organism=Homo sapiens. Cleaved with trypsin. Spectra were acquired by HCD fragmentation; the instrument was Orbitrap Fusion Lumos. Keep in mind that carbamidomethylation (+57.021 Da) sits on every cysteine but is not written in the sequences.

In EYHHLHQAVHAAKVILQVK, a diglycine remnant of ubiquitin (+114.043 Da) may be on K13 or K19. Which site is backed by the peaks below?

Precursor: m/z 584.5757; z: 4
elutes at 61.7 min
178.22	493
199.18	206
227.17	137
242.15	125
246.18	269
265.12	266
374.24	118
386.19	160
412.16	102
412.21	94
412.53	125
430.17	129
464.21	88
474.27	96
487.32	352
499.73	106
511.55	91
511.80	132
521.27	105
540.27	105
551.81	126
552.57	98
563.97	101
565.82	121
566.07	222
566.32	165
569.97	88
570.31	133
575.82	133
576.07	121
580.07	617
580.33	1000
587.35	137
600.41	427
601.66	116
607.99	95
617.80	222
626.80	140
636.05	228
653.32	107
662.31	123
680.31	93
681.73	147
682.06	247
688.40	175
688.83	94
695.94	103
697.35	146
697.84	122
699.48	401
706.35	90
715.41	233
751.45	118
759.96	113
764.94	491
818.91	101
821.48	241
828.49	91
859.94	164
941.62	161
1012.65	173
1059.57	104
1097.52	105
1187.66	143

Agreement with y4+ at 487.32, y5+ at 600.41 and y6+ at 699.48 is found for K13 but not for K19. The peptide is EYHHLHQAVHAAK[+114.0429]VILQVK, with the modification on K13.

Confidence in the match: 99%
Annotation:
mz,ion
199.18,IL-CO internal
227.17,IL internal
242.15,LQ internal
246.18,y2+
265.12,a2+
374.24,y3+
412.16,b3-H2O+
430.17,b3+
464.21,b7-H2O++
487.32,y4+
499.73,b8-H2O++
511.55,y17++++
511.80,y17++++ M+1
580.07,p-H2O++++
580.33,p-NH3++++
600.41,y5+
617.80,b10-H2O++
626.80,b10++
636.05,y16+++
653.32,b11-H2O++
680.31,b5+
681.73,y17+++
682.06,y17+++ M+1
688.83,b12-H2O++
695.94,y12++
697.84,b12++
699.48,y6+
751.45,y13-NH3++
759.96,y13++
818.91,b13++
828.49,y14++
859.94,b14-NH3++
941.62,y7+
1012.65,y8+
1097.52,b9-H2O+